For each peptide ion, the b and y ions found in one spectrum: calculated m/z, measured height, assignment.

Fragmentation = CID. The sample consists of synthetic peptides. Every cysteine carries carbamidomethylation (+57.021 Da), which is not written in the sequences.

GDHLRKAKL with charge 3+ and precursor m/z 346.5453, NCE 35
132.102 (8.0) = y1
212.103 (16.0) = b4++
230.168 (20.0) = y4++
290.154 (12.0) = b5++
308.219 (12.0) = y5++
310.115 (8.0) = b3
331.234 (12.0) = y3
364.761 (44.0) = y6++
423.199 (12.0) = b4
433.290 (44.0) = y7++
453.767 (100.0) = b8++
459.329 (4.0) = y4

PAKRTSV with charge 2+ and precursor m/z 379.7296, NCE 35
169.097 (28.0) = b2
205.118 (4.0) = y2
277.674 (3.0) = b5++
295.685 (10.0) = y5++
297.192 (3.0) = b3
306.166 (3.0) = y3
321.190 (42.0) = b6++
331.203 (33.0) = y6++
453.293 (5.0) = b4
462.267 (26.0) = y4
554.341 (5.0) = b5
590.362 (100.0) = y5
641.373 (2.0) = b6
661.399 (62.0) = y6

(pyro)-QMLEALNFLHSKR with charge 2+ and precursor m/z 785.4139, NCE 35
243.080 (13.0) = b2
303.214 (6.0) = y2
356.164 (23.0) = b3
390.246 (32.0) = y3
394.232 (2.0) = y6++
451.254 (6.0) = y7++
485.206 (30.0) = b4
507.796 (7.0) = y8++
527.305 (72.0) = y4
543.314 (51.0) = y9++
556.244 (41.0) = b5
590.795 (4.0) = b10++
607.836 (16.0) = y10++
634.311 (1.0) = b11++
640.389 (43.0) = y5
664.378 (18.0) = y11++
669.328 (17.0) = b6
698.358 (4.0) = b12++
729.898 (5.0) = y12++
787.457 (2.0) = y6
901.500 (100.0) = y7
930.439 (57.0) = b8
1014.584 (45.0) = y8
1043.523 (3.0) = b9
1085.621 (33.0) = y9
1180.582 (23.0) = b10
1214.664 (6.0) = y10
1267.614 (7.0) = b11
1395.709 (21.0) = b12

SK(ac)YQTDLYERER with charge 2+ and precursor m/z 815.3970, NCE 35
258.145 (17.0) = b2
304.162 (5.0) = y2
383.174 (1.0) = b6++
421.208 (23.0) = b3
433.230 (11.0) = y6++
439.716 (3.0) = b7++
460.263 (17.0) = y3
521.248 (1.0) = b8++
541.267 (2.0) = y8++
549.267 (7.0) = b4
589.305 (7.0) = y4
605.297 (3.0) = y9++
650.314 (2.0) = b5
686.828 (15.0) = y10++
728.341 (3.0) = b11++
752.369 (5.0) = y5
765.341 (17.0) = b6
771.881 (7.0) = y11++
865.453 (100.0) = y6
878.425 (2.0) = b7
980.480 (6.0) = y7
1041.489 (2.0) = b8
1081.527 (2.0) = y8
1170.531 (6.0) = b9
1209.586 (3.0) = y9
1326.632 (5.0) = b10
1455.675 (26.0) = b11

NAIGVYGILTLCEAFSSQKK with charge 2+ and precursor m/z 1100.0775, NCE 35
356.193 (4.0) = b4
403.266 (3.0) = y3
455.261 (8.0) = b5
490.298 (10.0) = y4
577.330 (18.0) = y5
618.325 (8.0) = b6
649.824 (2.0) = y11++
675.346 (5.0) = b7
706.366 (13.0) = y12++
724.399 (20.0) = y6
762.908 (3.0) = y13++
788.430 (13.0) = b8
791.419 (9.0) = y14++
795.436 (22.0) = y7
872.951 (41.0) = y15++
901.514 (12.0) = b9
922.485 (11.0) = y16++
924.479 (20.0) = y8
950.995 (72.0) = y17++
1002.562 (9.0) = b10
1007.538 (50.0) = y18++
1027.025 (9.0) = b19++
1043.056 (21.0) = y19++
1084.509 (72.0) = y9
1115.646 (4.0) = b11
1197.593 (45.0) = y10
1275.677 (3.0) = b12
1298.641 (100.0) = y11
1404.719 (4.0) = b13
1411.725 (100.0) = y12
1475.756 (7.0) = b14
1524.809 (17.0) = y13
1581.830 (75.0) = y14
1622.825 (7.0) = b15
1709.857 (4.0) = b16
1744.894 (60.0) = y15
1796.889 (2.0) = b17
1843.962 (3.0) = y16
1900.984 (17.0) = y17
1924.947 (3.0) = b18

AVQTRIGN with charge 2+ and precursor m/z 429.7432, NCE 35
133.061 (6.0) = y1
171.113 (25.0) = b2
190.082 (11.0) = y2
230.137 (2.0) = y4++
278.664 (1.0) = b5++
280.661 (3.0) = y5++
299.171 (13.0) = b3
303.166 (29.0) = y3
335.206 (29.0) = b6++
344.690 (100.0) = y6++
363.716 (6.0) = b7++
394.225 (20.0) = y7++
400.219 (26.0) = b4
459.267 (12.0) = y4
556.320 (42.0) = b5
560.315 (38.0) = y5
669.404 (26.0) = b6
688.374 (45.0) = y6
726.426 (12.0) = b7